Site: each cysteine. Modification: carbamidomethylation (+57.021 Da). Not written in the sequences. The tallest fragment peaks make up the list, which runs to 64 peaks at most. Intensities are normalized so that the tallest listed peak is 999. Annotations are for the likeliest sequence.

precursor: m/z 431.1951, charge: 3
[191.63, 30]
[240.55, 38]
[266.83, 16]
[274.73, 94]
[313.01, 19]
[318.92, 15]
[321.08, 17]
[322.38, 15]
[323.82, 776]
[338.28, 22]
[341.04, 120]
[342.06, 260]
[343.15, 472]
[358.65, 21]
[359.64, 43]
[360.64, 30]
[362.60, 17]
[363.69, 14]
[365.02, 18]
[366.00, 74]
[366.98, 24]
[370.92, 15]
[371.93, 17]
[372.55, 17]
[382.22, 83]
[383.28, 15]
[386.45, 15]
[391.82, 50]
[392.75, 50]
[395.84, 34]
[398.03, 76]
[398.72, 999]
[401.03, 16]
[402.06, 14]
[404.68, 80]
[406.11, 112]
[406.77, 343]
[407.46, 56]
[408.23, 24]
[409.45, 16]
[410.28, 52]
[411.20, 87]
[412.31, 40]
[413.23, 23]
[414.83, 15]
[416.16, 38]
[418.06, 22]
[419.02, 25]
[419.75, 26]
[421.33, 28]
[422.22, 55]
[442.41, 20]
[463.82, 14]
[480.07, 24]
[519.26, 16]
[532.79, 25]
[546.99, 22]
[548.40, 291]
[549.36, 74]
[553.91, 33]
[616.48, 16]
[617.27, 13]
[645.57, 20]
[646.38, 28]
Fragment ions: none
Best hit: unidentified
Neutral mass: 1290.563 Da

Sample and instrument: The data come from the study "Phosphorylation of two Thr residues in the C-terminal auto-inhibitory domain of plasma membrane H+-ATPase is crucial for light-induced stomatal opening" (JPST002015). organism=Arabidopsis thaliana. Sample conditions: material: guard cell protoplasts; extract: phosphopeptides (HAMMOC enrichment). Proteolysis was carried out with trypsin. Acquired on LTQ Orbitrap. Fragment tolerance: 0.5 m/z.